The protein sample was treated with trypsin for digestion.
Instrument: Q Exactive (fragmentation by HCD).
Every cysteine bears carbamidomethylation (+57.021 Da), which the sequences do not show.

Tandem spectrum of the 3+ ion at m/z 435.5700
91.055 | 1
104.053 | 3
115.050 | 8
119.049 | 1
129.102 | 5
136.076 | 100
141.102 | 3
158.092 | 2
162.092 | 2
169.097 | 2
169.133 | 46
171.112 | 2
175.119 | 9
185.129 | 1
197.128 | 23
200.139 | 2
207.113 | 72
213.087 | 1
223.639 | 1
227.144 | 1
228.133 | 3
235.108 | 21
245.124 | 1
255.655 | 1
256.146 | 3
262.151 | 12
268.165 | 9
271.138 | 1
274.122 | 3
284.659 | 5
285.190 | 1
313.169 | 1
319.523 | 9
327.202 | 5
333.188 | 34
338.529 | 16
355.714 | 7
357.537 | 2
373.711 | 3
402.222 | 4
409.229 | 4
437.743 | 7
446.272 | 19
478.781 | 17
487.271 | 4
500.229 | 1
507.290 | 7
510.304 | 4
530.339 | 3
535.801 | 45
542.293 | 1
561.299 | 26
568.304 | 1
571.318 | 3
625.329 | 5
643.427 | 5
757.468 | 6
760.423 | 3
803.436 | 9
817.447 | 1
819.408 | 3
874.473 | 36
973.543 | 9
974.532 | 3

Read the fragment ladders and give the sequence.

Precursor: m/z 435.5700; charge: 3+; neutral mass: 1303.688 Da.

The y ladder begins at 19.018 (water plus a proton) and is read from the C-terminus:
y1 175.119: +156.101 = R
y2 262.151: +87.032 = S
y3 333.188: +71.037 = A
y4 446.272: +113.084 = L/I
y5 561.299: +115.027 = D
y? 803.436: +242.137 = a gap (could be E + L/I, or K + N, in either order)
y? 874.473: +71.037 = A
y? 973.543: +99.070 = V
From the end of the y ladder to the whole peptide (MH+): 331.15 = residues not identified by this step

Reading, N- to C-terminus: <331.15>VA<242.137>DLASR (unresolved stretches are given as masses). Mass does not tell L from I, so L stands for either.

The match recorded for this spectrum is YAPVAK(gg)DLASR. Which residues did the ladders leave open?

Gap 331.15 -> YAP (331.153)
Gap 242.137 -> K(gg) (242.138)
Total: 1303.688 Da calculated, 1303.688 Da from the precursor.

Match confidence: very high
Ions assigned: 136.076 = imm. Y | 141.102 = int AP-CO | 158.092 = y1-NH3 | 169.097 = int AP | 169.133 = int PV-CO | 171.112 = int VA | 175.119 = y1 | 185.129 = int LA | 197.128 = int PV | 207.113 = a2 | 223.639 = y4^2 | 235.108 = b2 | 245.124 = y2-NH3 | 262.151 = y2 | 268.165 = int APV | 333.188 = y3 | 357.537 = y9^3 | 402.222 = y6^2 | 437.743 = y7^2 | 446.272 = y4 | 487.271 = y8^2 | 510.304 = int PVAK(gg) | 535.801 = y9^2 | 542.293 = int AK(gg)DL | 561.299 = y5 | 571.318 = y10^2 | 625.329 = int PVAK(gg)D | 803.436 = y6 | 874.473 = y7 | 973.543 = y8